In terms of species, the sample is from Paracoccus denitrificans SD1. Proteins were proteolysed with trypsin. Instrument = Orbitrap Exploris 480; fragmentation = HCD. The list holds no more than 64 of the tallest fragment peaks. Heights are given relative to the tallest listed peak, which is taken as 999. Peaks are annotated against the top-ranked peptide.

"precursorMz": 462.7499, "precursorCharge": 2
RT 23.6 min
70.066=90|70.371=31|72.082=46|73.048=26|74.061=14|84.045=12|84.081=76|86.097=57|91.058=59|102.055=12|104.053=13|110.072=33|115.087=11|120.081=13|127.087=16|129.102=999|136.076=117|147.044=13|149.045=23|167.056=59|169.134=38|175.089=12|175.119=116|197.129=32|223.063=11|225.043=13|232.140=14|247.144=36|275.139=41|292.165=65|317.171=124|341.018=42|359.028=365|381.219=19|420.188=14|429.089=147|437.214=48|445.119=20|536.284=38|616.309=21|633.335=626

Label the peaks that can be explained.
y1 +R = 175.119; y3 +FD = 437.214; y4 +V = 536.284; y5 +P = 633.335; y5^2 = 317.171; y6^2 +K = 381.219; b2 +YK = 292.165; y3-NH3 = 420.188; y5-NH3 = 616.309; b2-NH3 = 275.139; Imm-P = 70.066; Imm-V = 72.082; Imm-K-NH3 = 84.081; Imm-F = 120.081; Imm-Y = 136.076

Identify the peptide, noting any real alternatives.
* YKPVFDR, probability 99%

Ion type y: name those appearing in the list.
y1, y3, y4, y5 and y6.

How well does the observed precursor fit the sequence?
That is an error of -1.4 ppm, since the calculated m/z is 462.7505.